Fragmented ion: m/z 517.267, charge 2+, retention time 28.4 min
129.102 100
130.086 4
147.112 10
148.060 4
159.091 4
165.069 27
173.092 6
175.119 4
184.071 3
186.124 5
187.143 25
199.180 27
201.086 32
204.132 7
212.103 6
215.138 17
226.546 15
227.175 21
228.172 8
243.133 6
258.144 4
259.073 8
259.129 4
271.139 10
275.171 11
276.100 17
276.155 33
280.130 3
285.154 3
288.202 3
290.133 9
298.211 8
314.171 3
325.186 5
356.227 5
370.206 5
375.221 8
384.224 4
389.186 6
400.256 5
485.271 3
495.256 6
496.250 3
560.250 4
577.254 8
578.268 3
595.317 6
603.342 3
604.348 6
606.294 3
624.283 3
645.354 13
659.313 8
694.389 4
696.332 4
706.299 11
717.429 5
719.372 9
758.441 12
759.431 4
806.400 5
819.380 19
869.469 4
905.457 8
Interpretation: M[+15.9949]QLGNVVKE [probable]
Mods: oxidation on M1
Formula: C43H76N12O15S
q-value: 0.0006
Source protein: Response regulator with CheY-like receiver domain and winged-helix DNA-binding domain (Ferpe_0080, H9U9P9)
Location: 124-132
Organism: Fervidobacterium pennivorans
Assigned peaks:
129.102 100 ?
130.086 4 ?
147.112 10 ?
148.060 4 y1
159.091 4 ?
165.069 27 ?
173.092 6 ?
175.119 4 ?
184.071 3 ?
186.124 5 ?
187.143 25 ?
199.180 27 ?
201.086 32 ?
204.132 7 ?
212.103 6 b2-CH4SO
215.138 17 ?
226.546 15 ?
227.175 21 ?
228.172 8 ?
243.133 6 ?
258.144 4 y2-H2O
259.073 8 b2-NH3
259.129 4 y2-NH3
271.139 10 internal GNV
275.171 11 ?
276.100 17 b2
276.155 33 y2
280.130 3 ?
285.154 3 internal LGN
288.202 3 ?
290.133 9 ?
298.211 8 ?
314.171 3 y6-H2O++
325.186 5 b3-CH4SO
356.227 5 ?
370.206 5 internal GNVV
375.221 8 y3
384.224 4 internal LGNV
389.186 6 b3
400.256 5 ?
485.271 3 precursor-CH4SO++
495.256 6 ?
496.250 3 b5-CH4SO
560.250 4 b5
577.254 8 ?
578.268 3 ?
595.317 6 b6-CH4SO
603.342 3 ?
604.348 6 ?
606.294 3 ?
624.283 3 ?
645.354 13 y6
659.313 8 b6
694.389 4 b7-CH4SO
696.332 4 ?
706.299 11 ?
717.429 5 ?
719.372 9 ?
758.441 12 y7
759.431 4 ?
806.400 5 ?
819.380 19 ?
869.469 4 b8-NH3
905.457 8 ?

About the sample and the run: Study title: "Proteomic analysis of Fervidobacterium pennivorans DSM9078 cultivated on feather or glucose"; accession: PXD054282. Sampled organism(s): Fervidobacterium pennivorans DSM 9078. Experimental condition: strain: DSM 9078; genome: CP003260. The peptides result from digestion with trypsin. Instrument of acquisition: Orbitrap Exploris 480.